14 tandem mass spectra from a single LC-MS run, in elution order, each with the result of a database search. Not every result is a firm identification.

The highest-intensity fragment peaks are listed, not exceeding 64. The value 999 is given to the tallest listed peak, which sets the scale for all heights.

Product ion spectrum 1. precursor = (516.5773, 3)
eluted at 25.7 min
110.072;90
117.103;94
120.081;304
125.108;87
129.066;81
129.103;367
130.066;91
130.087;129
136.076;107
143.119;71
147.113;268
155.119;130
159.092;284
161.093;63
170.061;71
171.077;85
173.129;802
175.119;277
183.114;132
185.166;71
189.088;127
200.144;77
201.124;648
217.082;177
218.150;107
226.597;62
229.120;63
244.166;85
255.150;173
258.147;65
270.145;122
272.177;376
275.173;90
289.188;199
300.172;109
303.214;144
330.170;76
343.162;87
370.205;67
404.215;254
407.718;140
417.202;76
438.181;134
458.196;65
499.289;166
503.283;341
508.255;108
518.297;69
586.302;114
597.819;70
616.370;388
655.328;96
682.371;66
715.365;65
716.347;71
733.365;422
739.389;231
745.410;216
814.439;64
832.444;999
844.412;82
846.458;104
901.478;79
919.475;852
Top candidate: VC(cam)NMLTM(ox)QELHR
How sure: 40%
Also possible: VC(cam)NM(ox)LTMQELHR (10%)
Observed mass: 1546.710 Da
Peak identities for the first candidate: 110.072 is imm. H; 175.119 is y1; 682.371 is y5
Probably co-isolated: LSSELVDAAK, charge 2, m/z 516.78; its peaks: 147.113 is y1; 201.124 is b2; 218.150 is y2; 289.188 is y3; 404.215 is y4; 503.283 is y5; 616.370 is y6; 745.410 is y7; 832.444 is y8; 919.475 is y9

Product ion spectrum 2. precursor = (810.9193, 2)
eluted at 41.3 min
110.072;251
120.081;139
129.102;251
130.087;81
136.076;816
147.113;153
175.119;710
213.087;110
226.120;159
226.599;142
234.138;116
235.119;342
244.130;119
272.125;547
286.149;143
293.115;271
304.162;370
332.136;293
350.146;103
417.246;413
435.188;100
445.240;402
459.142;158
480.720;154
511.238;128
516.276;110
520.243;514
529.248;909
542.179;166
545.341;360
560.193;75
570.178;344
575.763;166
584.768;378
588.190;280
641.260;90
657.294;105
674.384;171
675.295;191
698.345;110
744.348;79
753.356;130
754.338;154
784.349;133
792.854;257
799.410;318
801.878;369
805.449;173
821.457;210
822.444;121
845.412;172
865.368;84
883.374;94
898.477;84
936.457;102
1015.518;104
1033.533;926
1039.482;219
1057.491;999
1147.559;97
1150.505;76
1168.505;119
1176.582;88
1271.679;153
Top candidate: HPDPYIVPWAPGGSK
How sure: 99%
Observed mass: 1619.824 Da
Peak identities: 110.072 is imm. H; 129.102 is y1-H2O; 130.087 is y1-NH3; 136.076 is imm. Y; 147.113 is y1; 226.120 is int. APG; 235.119 is b2; 332.136 is b3-H2O; 350.146 is b3; 445.240 is y5; 516.276 is y6; 799.410 is y8; 898.477 is y9; 1176.582 is b10; 1271.679 is y12

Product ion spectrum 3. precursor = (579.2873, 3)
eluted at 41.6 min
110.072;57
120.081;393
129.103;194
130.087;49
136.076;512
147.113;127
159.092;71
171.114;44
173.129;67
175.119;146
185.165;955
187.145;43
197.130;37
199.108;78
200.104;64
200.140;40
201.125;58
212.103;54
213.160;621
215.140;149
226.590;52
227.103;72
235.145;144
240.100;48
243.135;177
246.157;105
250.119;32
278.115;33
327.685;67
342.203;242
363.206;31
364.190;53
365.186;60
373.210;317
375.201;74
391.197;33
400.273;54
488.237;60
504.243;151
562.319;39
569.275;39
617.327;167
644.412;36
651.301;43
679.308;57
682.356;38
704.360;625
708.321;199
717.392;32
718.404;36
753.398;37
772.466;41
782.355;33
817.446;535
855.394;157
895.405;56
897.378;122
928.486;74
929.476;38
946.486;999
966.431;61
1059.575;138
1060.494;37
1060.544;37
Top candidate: YKNYLAQFGYDPEK
How sure: 99%
Observed mass: 1734.840 Da
Peak identities: 120.081 is imm. F; 129.103 is y1-H2O; 130.087 is y1-NH3; 136.076 is imm. Y; 147.113 is y1; 373.210 is y3; 391.197 is int. NYL; 488.237 is y4; 569.275 is b4; 651.301 is y5; 682.356 is b5; 708.321 is y6; 753.398 is b6; 855.394 is y7; 966.431 is y8-NH3

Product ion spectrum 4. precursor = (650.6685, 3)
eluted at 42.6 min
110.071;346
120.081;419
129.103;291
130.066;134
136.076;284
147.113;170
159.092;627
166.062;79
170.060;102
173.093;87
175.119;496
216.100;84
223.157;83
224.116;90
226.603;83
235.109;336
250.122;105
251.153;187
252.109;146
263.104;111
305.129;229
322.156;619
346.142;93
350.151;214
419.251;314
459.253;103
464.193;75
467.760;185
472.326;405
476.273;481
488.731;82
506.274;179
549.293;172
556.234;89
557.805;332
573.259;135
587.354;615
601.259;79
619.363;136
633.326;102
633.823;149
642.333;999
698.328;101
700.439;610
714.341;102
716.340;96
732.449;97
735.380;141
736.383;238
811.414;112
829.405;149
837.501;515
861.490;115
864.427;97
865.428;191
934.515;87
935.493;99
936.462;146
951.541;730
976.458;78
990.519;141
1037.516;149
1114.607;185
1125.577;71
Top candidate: LHTNYSLMEELIAC(cam)KK
How sure: 99%
Observed mass: 1948.984 Da
Peak identities: 110.071 is imm. H; 129.103 is y1-H2O; 136.076 is imm. Y; 147.113 is y1; 223.157 is a2; 251.153 is b2; 506.274 is y4; 601.259 is b10-NH3(2+); 619.363 is y5; 698.328 is b6-H2O; 714.341 is b12-NH3(2+); 716.340 is b6; 732.449 is y6; 811.414 is b7-H2O; 829.405 is b7; 861.490 is y7; 990.519 is y8

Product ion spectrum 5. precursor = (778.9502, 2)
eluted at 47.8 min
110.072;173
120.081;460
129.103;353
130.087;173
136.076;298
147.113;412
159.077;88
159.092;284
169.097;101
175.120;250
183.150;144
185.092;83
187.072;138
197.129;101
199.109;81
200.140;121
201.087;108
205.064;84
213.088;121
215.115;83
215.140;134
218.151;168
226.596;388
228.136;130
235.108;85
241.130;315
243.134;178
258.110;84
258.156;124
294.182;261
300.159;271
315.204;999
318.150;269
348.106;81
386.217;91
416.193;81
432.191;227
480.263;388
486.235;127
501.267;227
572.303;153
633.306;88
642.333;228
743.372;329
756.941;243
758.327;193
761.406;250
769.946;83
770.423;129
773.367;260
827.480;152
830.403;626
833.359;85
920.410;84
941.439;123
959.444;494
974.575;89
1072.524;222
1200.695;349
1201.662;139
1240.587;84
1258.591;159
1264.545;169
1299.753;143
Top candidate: TRVPENIIVGFVGR
How sure: 90%
Observed mass: 1555.886 Da
Peak identities: 120.081 is imm. F; 175.120 is y1; 215.115 is y2-NH3; 241.130 is b2-NH3; 258.156 is b2; 769.946 is parent-H2O(2+); 770.423 is parent-NH3(2+); 974.575 is y9; 1200.695 is y11; 1299.753 is y12
Probably co-isolated: M(ox)GINPIMM(ox)SAGELESGNAGEPAK, charge 3, m/z 779.36; its peaks: 147.113 is y1; 205.064 is b2; 218.151 is y2; 315.204 is y3; 318.150 is b3; 432.191 is b4; 501.267 is y5; 572.303 is y6; 642.333 is b6; 743.372 is y8; 773.367 is b7; 830.403 is y9; 920.410 is b8; 959.444 is y10; 1258.591 is y13; 1264.545 is b12

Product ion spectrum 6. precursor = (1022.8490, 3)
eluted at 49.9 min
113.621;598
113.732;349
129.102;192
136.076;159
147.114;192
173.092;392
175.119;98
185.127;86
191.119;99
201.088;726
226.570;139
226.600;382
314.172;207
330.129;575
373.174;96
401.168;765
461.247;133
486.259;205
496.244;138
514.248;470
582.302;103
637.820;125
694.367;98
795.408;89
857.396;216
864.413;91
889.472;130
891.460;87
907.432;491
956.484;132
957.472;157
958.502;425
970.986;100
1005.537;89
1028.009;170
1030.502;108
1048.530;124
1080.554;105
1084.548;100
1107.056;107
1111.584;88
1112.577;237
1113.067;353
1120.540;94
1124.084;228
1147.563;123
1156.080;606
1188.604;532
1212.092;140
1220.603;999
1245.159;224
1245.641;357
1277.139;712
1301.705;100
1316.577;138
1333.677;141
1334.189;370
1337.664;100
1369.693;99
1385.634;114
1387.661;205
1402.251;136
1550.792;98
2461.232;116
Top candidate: AEEALIESGLNYAIVRPGGM(ox)ERPTDAYK
How sure: 90%
Observed mass: 3065.525 Da
Peak identities: 129.102 is y1-H2O; 136.076 is imm. Y; 147.114 is y1; 173.092 is a2; 185.127 is int. AL; 201.088 is b2; 314.172 is int. EAL; 330.129 is b3; 373.174 is a4; 401.168 is b4; 486.259 is a5; 496.244 is y4; 514.248 is b5; 1112.577 is y20(2+); 1124.084 is y21-CH4SO(2+); 1147.563 is y21-NH3(2+); 1156.080 is y21(2+); 1188.604 is y22-CH4SO(2+); 1212.092 is y22-NH3(2+); 1220.603 is y22(2+); 1277.139 is y23(2+); 1333.677 is y24(2+); 1334.189 is y24(2+) iso1

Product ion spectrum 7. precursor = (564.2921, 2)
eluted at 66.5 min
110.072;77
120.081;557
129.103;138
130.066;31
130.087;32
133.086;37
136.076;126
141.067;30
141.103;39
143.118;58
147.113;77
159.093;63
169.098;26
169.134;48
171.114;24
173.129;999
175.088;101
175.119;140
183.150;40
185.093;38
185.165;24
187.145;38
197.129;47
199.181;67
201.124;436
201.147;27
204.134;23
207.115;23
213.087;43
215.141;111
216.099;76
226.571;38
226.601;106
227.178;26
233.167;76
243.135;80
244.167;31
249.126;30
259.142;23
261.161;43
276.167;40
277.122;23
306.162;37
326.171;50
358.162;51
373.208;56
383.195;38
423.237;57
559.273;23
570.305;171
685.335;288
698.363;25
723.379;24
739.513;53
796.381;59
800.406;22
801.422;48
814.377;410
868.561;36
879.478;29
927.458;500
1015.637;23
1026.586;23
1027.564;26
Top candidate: SLLEDFFTR
How sure: 99%
Observed mass: 1126.570 Da
Peak identities: 120.081 is imm. F; 173.129 is a2; 175.119 is y1; 199.181 is int. LL-CO; 201.124 is b2; 215.141 is int. LE-CO; 227.178 is int. LL; 243.135 is int. LE; 249.126 is int. FT; 259.142 is y2-NH3; 276.167 is y2; 358.162 is int. LED; 423.237 is y3; 570.305 is y4; 685.335 is y5; 814.377 is y6; 927.458 is y7

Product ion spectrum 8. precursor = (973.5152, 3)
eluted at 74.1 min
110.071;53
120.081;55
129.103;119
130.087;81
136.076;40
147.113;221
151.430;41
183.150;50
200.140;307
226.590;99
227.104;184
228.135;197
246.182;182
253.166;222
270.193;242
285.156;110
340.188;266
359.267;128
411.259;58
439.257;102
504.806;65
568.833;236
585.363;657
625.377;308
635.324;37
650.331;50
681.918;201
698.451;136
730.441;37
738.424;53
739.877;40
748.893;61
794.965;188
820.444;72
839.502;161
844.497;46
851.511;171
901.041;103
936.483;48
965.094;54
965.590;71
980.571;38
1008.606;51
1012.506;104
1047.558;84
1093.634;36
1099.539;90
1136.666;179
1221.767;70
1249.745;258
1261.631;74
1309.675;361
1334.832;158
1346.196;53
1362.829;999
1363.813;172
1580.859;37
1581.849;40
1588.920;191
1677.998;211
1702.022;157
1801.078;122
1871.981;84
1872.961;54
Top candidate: NIGLGLDQHVPGHGTIPLSPYFFWPR
How sure: 90%
Observed mass: 2917.524 Da
Peak identities: 110.071 is imm. H; 120.081 is imm. F; 136.076 is imm. Y; 200.140 is a2; 228.135 is b2; 285.156 is b3; 739.877 is b15-H2O(2+); 936.483 is y16(2+); 1012.506 is y7; 1047.558 is b10; 1099.539 is y8; 1309.675 is y10; 1346.196 is y24(2+)

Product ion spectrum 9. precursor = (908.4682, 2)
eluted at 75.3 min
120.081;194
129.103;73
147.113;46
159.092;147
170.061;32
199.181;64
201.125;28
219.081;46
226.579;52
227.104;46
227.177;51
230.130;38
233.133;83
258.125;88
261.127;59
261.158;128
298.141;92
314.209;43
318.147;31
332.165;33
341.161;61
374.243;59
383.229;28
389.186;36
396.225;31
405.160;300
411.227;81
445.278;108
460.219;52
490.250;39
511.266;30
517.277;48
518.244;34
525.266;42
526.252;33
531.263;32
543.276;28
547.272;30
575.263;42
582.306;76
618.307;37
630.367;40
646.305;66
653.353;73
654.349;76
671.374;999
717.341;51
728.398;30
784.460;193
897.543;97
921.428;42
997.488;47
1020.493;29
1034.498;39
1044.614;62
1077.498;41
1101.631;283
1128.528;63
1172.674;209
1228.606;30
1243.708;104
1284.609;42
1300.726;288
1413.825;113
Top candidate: LLTGFGVMSDDVSFLSK
How sure: 90%
Observed mass: 1814.922 Da
Peak identities: 120.081 is imm. F; 129.103 is y1-H2O; 147.113 is y1; 199.181 is a2; 227.177 is b2; 997.488 is y9; 1128.528 is y10; 1284.609 is y12

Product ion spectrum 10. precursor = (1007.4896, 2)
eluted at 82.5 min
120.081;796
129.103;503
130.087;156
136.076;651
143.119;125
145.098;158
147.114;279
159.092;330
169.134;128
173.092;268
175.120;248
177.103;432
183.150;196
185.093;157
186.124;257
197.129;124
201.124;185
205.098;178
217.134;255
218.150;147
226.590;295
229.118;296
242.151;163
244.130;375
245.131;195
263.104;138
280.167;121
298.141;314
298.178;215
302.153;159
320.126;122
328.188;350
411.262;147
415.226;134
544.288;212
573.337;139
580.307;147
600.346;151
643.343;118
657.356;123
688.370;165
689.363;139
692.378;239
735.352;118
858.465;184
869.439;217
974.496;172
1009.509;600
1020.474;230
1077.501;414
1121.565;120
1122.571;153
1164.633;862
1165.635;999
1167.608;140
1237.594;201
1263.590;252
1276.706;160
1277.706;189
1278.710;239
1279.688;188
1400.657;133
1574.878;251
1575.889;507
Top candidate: LPSWAMFEMGTAPVYWK
How sure: 60%
Observed mass: 2012.965 Da
Peak identities: 120.081 is imm. F; 129.103 is y1-H2O; 130.087 is y1-NH3; 136.076 is imm. Y; 147.114 is y1; 159.092 is imm. W; 183.150 is a2; 280.167 is b3-H2O; 298.178 is b3; 692.378 is y5

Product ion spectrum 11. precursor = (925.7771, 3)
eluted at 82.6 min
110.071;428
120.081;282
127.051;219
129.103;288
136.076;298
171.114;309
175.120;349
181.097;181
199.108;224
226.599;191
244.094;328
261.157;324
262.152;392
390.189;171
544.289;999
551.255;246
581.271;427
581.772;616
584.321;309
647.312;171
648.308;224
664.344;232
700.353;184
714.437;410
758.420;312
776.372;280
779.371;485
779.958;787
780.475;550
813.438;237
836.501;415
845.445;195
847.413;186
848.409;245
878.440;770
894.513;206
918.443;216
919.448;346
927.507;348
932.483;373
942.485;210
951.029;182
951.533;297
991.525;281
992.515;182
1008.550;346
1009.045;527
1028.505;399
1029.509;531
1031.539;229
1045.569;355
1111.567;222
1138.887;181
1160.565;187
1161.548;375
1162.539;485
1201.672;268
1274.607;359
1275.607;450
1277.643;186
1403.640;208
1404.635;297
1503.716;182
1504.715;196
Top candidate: RNDYVQAANELVENMSELDFYVR
How sure: 90%
Observed mass: 2774.309 Da
Peak identities: 120.081 is imm. F; 136.076 is imm. Y; 175.120 is y1; 581.271 is b10(2+); 584.321 is y4; 648.308 is b5; 776.372 is b6; 847.413 is b7; 918.443 is b8; 1028.505 is y8; 1161.548 is b10; 1274.607 is b11; 1275.607 is b11 iso1

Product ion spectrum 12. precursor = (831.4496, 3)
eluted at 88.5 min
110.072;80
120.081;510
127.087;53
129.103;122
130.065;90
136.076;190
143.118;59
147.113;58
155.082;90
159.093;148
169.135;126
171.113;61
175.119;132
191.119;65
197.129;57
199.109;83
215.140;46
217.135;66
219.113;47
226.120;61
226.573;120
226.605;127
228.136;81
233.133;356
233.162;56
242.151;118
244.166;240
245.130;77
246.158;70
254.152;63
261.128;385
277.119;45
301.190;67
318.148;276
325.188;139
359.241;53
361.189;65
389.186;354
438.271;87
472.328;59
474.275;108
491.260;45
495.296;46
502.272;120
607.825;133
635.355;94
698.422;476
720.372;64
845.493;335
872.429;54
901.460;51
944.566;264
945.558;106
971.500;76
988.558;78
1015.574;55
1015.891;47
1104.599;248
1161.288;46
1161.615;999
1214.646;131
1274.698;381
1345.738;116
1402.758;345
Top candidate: AFFGLVLGSEGSLPEFEQIQVPK
How sure: 90%
Observed mass: 2491.327 Da
Peak identities: 120.081 is imm. F; 129.103 is y1-H2O; 147.113 is y1; 191.119 is a2; 219.113 is b2; 244.166 is y2; 607.825 is y10(2+); 635.355 is b6; 1214.646 is y10

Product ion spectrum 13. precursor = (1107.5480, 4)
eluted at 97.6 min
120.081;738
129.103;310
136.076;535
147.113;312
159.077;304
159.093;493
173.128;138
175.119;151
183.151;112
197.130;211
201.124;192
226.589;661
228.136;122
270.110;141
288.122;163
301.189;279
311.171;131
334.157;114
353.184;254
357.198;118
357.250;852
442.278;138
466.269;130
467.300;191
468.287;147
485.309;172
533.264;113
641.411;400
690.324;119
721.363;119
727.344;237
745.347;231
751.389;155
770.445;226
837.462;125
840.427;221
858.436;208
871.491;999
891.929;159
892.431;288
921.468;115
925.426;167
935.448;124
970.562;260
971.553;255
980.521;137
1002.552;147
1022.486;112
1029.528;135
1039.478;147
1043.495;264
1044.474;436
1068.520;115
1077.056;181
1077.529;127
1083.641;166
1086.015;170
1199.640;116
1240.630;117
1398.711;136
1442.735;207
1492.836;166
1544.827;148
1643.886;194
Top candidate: SLAAC(cam)ELLYNAGYENLFWVQGGLESAQDEDLVTEGVQPLK
How sure: 90%
Observed mass: 4426.163 Da
Peak identities: 120.081 is imm. F; 129.103 is y1-H2O; 136.076 is imm. Y; 147.113 is y1; 159.077 is int. SA; 159.093 is imm. W; 173.128 is a2; 201.124 is b2; 228.136 is int. NL; 270.110 is int. ESA-H2O; 288.122 is int. ESA; 334.157 is int. FW; 357.250 is y3; 467.300 is y4-H2O; 468.287 is y4-NH3; 485.309 is y4; 727.344 is b7-H2O; 745.347 is b7; 770.445 is y7; 840.427 is b8-H2O; 858.436 is b8; 871.491 is y8; 970.562 is y9; 1083.641 is y10; 1240.630 is y23-H2O(2+); 1442.735 is y13

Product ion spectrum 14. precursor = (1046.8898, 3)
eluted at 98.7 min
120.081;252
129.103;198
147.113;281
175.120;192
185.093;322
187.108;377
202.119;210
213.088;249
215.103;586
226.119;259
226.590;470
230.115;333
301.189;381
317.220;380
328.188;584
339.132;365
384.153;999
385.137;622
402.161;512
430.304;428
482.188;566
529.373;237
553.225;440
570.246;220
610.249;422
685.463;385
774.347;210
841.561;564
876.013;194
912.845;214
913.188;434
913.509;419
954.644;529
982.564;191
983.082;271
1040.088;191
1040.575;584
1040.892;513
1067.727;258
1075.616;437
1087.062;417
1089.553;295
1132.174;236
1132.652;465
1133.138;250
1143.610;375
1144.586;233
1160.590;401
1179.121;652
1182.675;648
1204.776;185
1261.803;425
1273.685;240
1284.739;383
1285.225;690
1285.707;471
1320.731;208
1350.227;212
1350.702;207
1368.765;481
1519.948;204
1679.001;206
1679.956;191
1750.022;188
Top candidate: DVILNNLALSDVELQDLIAGADKVVSEER
How sure: 90%
Observed mass: 3137.648 Da
Peak identities: 175.120 is y1; 187.108 is a2; 215.103 is b2; 328.188 is b3; 1040.892 is parent-H2O(3+); 1087.062 is y20(2+); 1089.553 is y10; 1143.610 is y21(2+); 1160.590 is y11; 1179.121 is y22(2+); 1273.685 is y12; 1368.765 is y13-H2O

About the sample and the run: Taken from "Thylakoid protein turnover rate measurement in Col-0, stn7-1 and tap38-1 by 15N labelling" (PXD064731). Organism of origin: Arabidopsis thaliana. Conditions of this sample: strain: Col-0; genotype: wild type; treatment: 15N metabolic labelling. Digest: trypsin. Spectra were acquired by HCD fragmentation; the instrument was Orbitrap Exploris 240.